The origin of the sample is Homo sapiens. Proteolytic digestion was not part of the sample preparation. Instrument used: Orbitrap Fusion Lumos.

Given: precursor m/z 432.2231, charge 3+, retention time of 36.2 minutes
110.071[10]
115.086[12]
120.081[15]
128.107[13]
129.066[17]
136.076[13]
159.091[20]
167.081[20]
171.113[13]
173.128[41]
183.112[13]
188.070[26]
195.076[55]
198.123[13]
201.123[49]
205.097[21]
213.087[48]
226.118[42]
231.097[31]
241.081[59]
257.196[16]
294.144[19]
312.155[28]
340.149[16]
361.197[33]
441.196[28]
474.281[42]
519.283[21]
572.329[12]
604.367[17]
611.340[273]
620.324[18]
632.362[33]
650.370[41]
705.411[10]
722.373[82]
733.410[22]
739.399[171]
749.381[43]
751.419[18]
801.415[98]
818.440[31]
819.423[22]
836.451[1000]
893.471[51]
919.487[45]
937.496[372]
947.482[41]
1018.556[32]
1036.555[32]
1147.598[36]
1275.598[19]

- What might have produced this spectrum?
  EEVTPQHRLW, probability 99%

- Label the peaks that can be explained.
  110.071 is immonium H, 159.091 is immonium W, 173.128 is int. VT-CO, 183.112 is int. VT-H2O, 198.123 is int. PQ-CO, 201.123 is int. VT, 205.097 is y1, 226.118 is int. PQ, 231.097 is a2, 241.081 is b2-H2O, 340.149 is b3-H2O, 441.196 is b4-H2O, 474.281 is y3, 611.340 is y4, 632.362 is int. PQHRL, 722.373 is y5-NH3, 739.399 is y5, 819.423 is y6-NH3, 836.451 is y6, 919.487 is y7-H2O, 937.496 is y7, 1018.556 is y8-H2O, 1147.598 is y9-H2O

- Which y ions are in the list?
  y1, y3, y4, y5, y6 and y7.

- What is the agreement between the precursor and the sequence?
  That is an error of +0.7 ppm, since the calculated m/z is 432.2228.

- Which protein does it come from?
  Serine/threonine-protein kinase 11-interacting protein (STK11IP, Q8N1F8), residues 924 to 933.